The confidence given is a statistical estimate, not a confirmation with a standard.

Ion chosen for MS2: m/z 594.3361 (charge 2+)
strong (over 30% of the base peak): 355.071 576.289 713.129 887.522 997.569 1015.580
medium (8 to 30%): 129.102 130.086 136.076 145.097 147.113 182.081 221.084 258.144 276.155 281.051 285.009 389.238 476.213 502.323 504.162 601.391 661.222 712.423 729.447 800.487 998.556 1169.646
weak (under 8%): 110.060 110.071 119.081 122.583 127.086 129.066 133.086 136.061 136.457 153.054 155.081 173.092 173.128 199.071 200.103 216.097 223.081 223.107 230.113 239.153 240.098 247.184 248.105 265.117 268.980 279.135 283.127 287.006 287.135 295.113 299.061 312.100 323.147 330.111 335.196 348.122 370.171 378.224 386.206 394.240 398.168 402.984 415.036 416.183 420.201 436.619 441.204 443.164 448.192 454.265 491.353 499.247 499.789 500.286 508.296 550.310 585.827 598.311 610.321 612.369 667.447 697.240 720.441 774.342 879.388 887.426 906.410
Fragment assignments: 147.113 is y1, 276.155 is y2, 389.238 is y3, 502.323 is y4, 601.391 is y5, 729.447 is y6, 800.487 is y7, 887.522 is y8, 1015.580 is y9, 508.296 is y9^2, 173.092 is b2, 129.102 is y1-H2O, 130.086 is y1-NH3, 258.144 is y2-H2O, 712.423 is y6-NH3, 997.569 is y9-H2O, 998.556 is y9-NH3, 550.310 is y10-NH3^2, 155.081 is b2-H2O, 370.171 is b4-H2O, 441.204 is b5-H2O, 145.097 is a2, 585.827 is p-NH3^2, 200.103 is int. AQ, 216.097 is int. QS, 230.113 is int. TQ, 287.135 is int. QSA, 386.206 is int. SAQV
Best candidate: ATQSAQVLLEK - almost certain
Modified residues: none
Molecular formula: C51H90N14O18
Theoretical neutral mass: 1186.6558 Da
Mass error: +1.6 ppm
Share of listed intensity explained: 52%
Bonds covered: 9 of 10
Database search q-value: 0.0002
Species: Homo sapiens
Order taken from the database: A1-T2

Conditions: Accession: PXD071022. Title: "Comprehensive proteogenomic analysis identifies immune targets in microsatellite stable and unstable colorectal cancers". Material from Homo sapiens was analysed. Recorded for this sample: material: primary tumor tissue (colon); clinical group: colorectal adenocarcinoma; extract: HLA class I peptides (W6/32 immunoprecipitation). The analysis was done without digesting the sample with a protease. These spectra were measured on Orbitrap Ascend.